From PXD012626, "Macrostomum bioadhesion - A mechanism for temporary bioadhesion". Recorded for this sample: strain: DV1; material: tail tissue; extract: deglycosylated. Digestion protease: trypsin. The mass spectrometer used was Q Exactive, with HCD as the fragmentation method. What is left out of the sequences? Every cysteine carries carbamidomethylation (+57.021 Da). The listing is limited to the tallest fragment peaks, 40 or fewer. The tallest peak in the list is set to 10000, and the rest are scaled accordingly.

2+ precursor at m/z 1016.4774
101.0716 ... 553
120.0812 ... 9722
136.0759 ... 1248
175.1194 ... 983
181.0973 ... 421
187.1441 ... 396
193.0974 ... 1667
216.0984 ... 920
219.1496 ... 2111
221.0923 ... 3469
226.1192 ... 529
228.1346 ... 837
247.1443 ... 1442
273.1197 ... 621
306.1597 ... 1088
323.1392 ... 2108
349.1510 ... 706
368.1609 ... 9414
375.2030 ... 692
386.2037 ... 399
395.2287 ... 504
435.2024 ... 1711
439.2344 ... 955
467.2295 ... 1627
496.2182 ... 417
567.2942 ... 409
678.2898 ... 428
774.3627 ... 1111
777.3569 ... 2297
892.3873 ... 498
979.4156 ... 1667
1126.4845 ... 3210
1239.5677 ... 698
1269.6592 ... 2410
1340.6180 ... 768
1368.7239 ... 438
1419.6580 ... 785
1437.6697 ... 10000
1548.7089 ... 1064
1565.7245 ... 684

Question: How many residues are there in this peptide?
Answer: Its length is 17 residues.

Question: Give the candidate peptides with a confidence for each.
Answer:
1. GYFVQPTIFSDVQDEMR 99%

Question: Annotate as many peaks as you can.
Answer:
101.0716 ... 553 [immonium Q]
120.0812 ... 9722 [immonium F]
136.0759 ... 1248 [immonium Y]
175.1194 ... 983 [y(1)]
181.0973 ... 421 [?]
187.1441 ... 396 [?]
193.0974 ... 1667 [a(2)]
216.0984 ... 920 [?]
219.1496 ... 2111 [int(FV-CO)]
221.0923 ... 3469 [b(2)]
226.1192 ... 529 [int(QP)]
228.1346 ... 837 [int(VQ)]
247.1443 ... 1442 [int(FV)]
273.1197 ... 621 [?]
306.1597 ... 1088 [y(2)]
323.1392 ... 2108 [?]
349.1510 ... 706 [?]
368.1609 ... 9414 [b(3)]
375.2030 ... 692 [int(FVQ)]
386.2037 ... 399 [?]
395.2287 ... 504 [?]
435.2024 ... 1711 [y(3)]
439.2344 ... 955 [a(4)]
467.2295 ... 1627 [b(4)]
496.2182 ... 417 [?]
567.2942 ... 409 [?]
678.2898 ... 428 [y(5)]
774.3627 ... 1111 [y(13)-H2O²⁺]
777.3569 ... 2297 [y(6)]
892.3873 ... 498 [y(7)]
979.4156 ... 1667 [y(8)]
1126.4845 ... 3210 [y(9)]
1239.5677 ... 698 [y(10)]
1269.6592 ... 2410 [?]
1340.6180 ... 768 [y(11)]
1368.7239 ... 438 [?]
1419.6580 ... 785 [y(12)-H2O]
1437.6697 ... 10000 [y(12)]
1548.7089 ... 1064 [y(13)-NH3]
1565.7245 ... 684 [y(13)]

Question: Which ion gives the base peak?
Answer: The annotation at m/z 1437.6697 is y(12), which stands for the last 12 residues (PTIFSDVQDEMR), charge 1+.

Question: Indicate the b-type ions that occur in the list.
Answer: b2, b3 and b4.

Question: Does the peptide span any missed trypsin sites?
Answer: Zero.